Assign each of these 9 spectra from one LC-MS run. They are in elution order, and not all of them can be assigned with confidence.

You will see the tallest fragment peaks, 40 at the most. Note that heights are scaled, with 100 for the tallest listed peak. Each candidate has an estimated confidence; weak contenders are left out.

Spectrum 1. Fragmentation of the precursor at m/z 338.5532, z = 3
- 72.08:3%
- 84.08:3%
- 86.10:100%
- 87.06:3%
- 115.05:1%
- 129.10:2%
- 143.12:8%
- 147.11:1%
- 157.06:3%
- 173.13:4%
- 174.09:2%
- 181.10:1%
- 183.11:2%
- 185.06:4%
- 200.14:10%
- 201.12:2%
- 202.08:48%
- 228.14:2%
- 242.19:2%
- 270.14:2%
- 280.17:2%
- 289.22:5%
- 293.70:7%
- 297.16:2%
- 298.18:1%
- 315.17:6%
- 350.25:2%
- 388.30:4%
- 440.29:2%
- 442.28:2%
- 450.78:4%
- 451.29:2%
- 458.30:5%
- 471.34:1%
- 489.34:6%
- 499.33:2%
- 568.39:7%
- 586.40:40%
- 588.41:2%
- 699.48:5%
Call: ISNLPTVK(+14.02)K
Estimated probability: 90%
Annotation:
m/z 72.08: imm V
m/z 84.08: imm K-NH3
m/z 86.10: imm L/I
m/z 87.06: imm N
m/z 129.10: y1-H2O
m/z 147.11: y1
m/z 173.13: a2
m/z 174.09: internal SN-CO
m/z 183.11: b2-H2O
m/z 200.14: internal NL-CO
m/z 201.12: b2
m/z 202.08: internal SN
m/z 228.14: internal NL
m/z 242.19: internal VK(+14.02)
m/z 280.17: internal PTV-H2O
m/z 289.22: y2
m/z 293.70: y5^2
m/z 297.16: b3-H2O
m/z 298.18: internal PTV
m/z 315.17: b3
m/z 350.25: y6^2
m/z 388.30: y3
m/z 440.29: internal PTVK(+14.02)
m/z 442.28: y8-NH3^2
m/z 450.78: y8^2
m/z 471.34: y4-H2O
m/z 489.34: y4
m/z 568.39: y5-H2O
m/z 586.40: y5
m/z 699.48: y6

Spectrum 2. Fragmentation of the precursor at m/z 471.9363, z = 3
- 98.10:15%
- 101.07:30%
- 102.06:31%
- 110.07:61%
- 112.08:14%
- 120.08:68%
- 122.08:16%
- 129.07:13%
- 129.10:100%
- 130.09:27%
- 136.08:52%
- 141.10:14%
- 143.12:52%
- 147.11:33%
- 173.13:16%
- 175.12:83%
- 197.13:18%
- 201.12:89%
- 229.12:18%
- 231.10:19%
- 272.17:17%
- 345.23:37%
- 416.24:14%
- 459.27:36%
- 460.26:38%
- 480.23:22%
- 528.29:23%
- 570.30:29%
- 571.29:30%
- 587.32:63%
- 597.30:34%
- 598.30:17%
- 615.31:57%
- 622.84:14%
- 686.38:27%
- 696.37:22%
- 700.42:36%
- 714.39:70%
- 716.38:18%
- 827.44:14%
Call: K(+14.02)QGAESVLQNGLR
Estimated probability: 65%
Other contenders: KQGAE(+14.02)SVLQNGLR [20%]
Positional isomers that this scan does not fully resolve.
Source protein: Sodium-coupled monocarboxylate transporter 2 (SLC5A12, Q1EHB4) | Protein positions: 579-591
Annotation (best match):
m/z 101.07: imm Q
m/z 102.06: imm E
m/z 175.12: y1
m/z 345.23: y3
m/z 459.27: y4
m/z 528.29: b5
m/z 570.30: y5-NH3
m/z 587.32: y5
m/z 597.30: b6-H2O
m/z 598.30: b6-NH3
m/z 615.31: b6
m/z 686.38: a7
m/z 696.37: b7-H2O
m/z 700.42: y6
m/z 714.39: b7

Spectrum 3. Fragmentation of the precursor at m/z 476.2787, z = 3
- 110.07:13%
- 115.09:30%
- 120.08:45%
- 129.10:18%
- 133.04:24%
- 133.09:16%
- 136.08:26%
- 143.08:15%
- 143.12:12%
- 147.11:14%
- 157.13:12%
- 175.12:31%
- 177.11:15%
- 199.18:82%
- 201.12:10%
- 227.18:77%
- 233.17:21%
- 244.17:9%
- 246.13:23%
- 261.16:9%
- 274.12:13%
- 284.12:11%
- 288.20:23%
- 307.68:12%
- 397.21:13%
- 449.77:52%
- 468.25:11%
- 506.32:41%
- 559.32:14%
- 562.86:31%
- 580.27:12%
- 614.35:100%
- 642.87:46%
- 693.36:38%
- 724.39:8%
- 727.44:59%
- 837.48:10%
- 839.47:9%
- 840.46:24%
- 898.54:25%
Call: AAC(+57.02)LLPK(+28.03)LDELR
Estimated probability: 85%
Source protein: Albumin (ALB, P02768) | Protein positions: 199-210
Annotation:
m/z 115.09: a2
m/z 133.04: imm C(cam)
m/z 143.08: b2
m/z 175.12: y1
m/z 288.20: y2
m/z 449.77: y7^2
m/z 506.32: y8^2
m/z 562.86: y9^2
m/z 642.87: y10^2
m/z 898.54: y7

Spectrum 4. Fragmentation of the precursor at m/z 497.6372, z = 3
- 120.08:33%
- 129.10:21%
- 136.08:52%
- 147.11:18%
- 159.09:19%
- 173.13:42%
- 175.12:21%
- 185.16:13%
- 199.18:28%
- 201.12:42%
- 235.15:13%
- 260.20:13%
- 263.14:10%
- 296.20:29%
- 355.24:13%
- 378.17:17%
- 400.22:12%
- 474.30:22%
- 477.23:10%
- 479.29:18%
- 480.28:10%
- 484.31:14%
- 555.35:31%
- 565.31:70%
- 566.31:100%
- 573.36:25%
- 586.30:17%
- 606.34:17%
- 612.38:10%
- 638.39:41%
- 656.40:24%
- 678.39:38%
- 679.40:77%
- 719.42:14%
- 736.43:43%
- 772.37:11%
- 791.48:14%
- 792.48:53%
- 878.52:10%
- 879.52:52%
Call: VK(+28.03)DLATVYVDVLK
Estimated probability: 85%
Source protein: Apolipoprotein A-I (APOA1, P02647) | Protein positions: 35-47
Annotation:
m/z 129.10: y1-H2O
m/z 136.08: imm Y
m/z 147.11: y1
m/z 260.20: y2
m/z 378.17: internal YVD
m/z 474.30: y4
m/z 477.23: internal VYVD
m/z 555.35: b5
m/z 573.36: y5
m/z 638.39: b6-H2O
m/z 656.40: b6
m/z 736.43: y6

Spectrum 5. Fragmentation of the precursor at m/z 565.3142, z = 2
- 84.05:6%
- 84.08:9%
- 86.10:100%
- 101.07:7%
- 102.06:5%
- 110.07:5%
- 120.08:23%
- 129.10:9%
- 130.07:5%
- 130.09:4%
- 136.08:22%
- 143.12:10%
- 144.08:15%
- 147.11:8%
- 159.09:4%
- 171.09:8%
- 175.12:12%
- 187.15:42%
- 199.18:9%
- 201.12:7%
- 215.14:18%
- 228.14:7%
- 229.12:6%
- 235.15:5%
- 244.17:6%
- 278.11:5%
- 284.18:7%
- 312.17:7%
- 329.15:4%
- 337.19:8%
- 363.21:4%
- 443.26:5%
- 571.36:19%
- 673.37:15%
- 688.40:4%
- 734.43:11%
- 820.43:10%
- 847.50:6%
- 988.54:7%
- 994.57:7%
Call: (+27.99)-VSGGLEVLAEK
Estimated probability: 40%
Annotation:
m/z 84.05: imm E-H2O
m/z 84.08: imm K-NH3
m/z 86.10: imm L/I
m/z 102.06: imm E
m/z 129.10: y1-H2O
m/z 130.09: y1-NH3
m/z 147.11: y1
m/z 228.14: internal GGL
m/z 329.15: b4
m/z 688.40: y6

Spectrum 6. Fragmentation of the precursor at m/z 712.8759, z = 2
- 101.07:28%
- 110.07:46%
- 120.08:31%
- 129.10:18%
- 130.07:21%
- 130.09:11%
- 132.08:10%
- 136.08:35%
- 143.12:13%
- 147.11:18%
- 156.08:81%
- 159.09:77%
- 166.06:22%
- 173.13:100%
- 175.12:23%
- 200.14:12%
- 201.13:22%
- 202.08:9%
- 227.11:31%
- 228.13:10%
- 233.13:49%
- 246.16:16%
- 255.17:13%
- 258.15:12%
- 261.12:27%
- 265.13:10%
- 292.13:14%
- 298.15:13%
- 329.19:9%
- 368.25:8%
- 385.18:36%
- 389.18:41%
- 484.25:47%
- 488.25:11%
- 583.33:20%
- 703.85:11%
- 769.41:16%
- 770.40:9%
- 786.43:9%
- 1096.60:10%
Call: no peptide assigned

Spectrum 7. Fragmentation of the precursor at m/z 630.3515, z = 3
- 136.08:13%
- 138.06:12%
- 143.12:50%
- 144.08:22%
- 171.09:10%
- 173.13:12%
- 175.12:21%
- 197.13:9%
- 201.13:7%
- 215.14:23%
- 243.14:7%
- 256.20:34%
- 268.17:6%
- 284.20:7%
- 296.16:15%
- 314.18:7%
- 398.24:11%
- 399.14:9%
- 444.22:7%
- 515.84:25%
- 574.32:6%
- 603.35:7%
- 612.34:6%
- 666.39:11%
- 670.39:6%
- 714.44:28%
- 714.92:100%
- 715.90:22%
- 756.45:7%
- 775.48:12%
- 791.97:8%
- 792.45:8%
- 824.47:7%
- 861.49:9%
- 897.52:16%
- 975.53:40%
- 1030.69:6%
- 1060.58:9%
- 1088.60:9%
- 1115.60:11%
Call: ELAM(+15.99)PGEDLK(+14.02)FNLILR
Estimated probability: 35%
Annotation:
m/z 175.12: y1
m/z 215.14: a2
m/z 243.14: b2
m/z 296.16: b3-H2O
m/z 314.18: b3
m/z 515.84: y8^2
m/z 666.39: y11^2
m/z 714.92: y12^2
m/z 775.48: y6
m/z 1030.69: y8

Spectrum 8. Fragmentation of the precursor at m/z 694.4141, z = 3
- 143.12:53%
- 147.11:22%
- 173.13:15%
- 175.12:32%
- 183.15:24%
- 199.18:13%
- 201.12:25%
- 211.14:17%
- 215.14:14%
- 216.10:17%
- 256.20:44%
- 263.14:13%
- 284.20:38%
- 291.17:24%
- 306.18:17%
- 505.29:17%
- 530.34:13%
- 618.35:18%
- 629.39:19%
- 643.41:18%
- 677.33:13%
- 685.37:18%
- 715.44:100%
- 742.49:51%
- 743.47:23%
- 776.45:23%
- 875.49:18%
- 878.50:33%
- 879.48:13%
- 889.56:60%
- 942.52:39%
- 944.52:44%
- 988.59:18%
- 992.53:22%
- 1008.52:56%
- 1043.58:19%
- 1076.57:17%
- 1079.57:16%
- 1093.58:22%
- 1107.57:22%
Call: IPK(+28.03)YIVFVTNYPLTISGK
Estimated probability: 85%
Source protein: Medium-chain acyl-CoA ligase ACSF2, mitochondrial (ACSF2, Q96CM8) | Protein positions: 582-599
Annotation:
m/z 147.11: y1
m/z 173.13: internal VT-CO
m/z 183.15: a2
m/z 201.12: internal VT
m/z 211.14: b2
m/z 216.10: internal TN
m/z 291.17: y3
m/z 505.29: y5
m/z 530.34: b4
m/z 643.41: b5
m/z 715.44: y7
m/z 742.49: b6
m/z 776.45: y14^2
m/z 878.50: y8
m/z 889.56: b7
m/z 992.53: y9
m/z 1076.57: y10-NH3
m/z 1093.58: y10

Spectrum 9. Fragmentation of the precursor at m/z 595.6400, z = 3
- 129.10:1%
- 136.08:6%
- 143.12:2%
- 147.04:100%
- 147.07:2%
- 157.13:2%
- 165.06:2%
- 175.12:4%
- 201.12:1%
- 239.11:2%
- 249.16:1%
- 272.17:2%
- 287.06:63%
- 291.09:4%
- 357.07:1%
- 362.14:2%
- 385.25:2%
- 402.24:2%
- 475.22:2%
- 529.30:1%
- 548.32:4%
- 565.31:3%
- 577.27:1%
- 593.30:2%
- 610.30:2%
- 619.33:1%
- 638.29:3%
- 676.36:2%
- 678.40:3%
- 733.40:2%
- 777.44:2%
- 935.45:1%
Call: LPC(+47.98)IYLVDSGGAYLPR
Estimated probability: 40%
Annotation:
m/z 136.08: imm Y
m/z 175.12: y1
m/z 272.17: y2
m/z 362.14: b3
m/z 385.25: y3
m/z 475.22: b4
m/z 548.32: y4
m/z 565.31: y11-H2O^2
m/z 638.29: b5
m/z 733.40: y7

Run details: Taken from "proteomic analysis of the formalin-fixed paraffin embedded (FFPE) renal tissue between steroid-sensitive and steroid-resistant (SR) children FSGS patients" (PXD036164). Material from Homo sapiens was analysed. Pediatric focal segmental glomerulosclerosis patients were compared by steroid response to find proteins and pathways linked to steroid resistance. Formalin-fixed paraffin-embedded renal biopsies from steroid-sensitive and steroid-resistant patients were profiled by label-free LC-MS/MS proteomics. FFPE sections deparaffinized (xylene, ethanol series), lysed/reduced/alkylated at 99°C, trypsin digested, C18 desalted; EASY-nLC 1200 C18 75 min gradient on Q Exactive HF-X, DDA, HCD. Sample conditions: material: kidney biopsy, formalin-fixed paraffin-embedded; clinical group: focal segmental glomerulosclerosis (children). Digest: trypsin. Fragmentation was done with HCD.